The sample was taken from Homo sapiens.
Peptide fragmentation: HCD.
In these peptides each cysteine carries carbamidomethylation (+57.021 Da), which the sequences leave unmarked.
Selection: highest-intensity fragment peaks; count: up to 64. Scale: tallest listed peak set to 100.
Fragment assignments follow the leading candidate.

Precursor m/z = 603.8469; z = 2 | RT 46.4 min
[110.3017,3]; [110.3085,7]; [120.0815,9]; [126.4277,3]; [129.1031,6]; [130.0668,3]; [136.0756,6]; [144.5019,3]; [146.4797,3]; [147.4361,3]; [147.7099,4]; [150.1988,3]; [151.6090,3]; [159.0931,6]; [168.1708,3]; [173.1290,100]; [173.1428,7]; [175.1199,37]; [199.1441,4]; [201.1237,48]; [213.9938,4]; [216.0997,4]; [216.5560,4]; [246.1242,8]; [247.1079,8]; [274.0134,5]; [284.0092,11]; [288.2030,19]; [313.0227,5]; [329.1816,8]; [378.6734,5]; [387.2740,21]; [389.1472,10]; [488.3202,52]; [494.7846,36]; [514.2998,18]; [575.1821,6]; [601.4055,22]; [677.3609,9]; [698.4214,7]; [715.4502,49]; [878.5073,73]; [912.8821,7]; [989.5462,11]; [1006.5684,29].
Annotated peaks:
175.1199	y1
288.2030	y2
387.2740	y3
488.3202	y4
601.4055	y5
715.4502	y6
878.5073	y7
1006.5684	y8
201.1237	b2
329.1816	b3
698.4214	y6-NH3
989.5462	y8-NH3
494.7846	y8-H2O 2+
173.1290	a2
136.0756	Imm-Y
Match: SLQYNLTVLR (prob. 99%)
Error: +2.0 ppm
Species: Homo sapiens
Neutral mass: 1205.679 Da
Order not shown by the fragments: S1-L2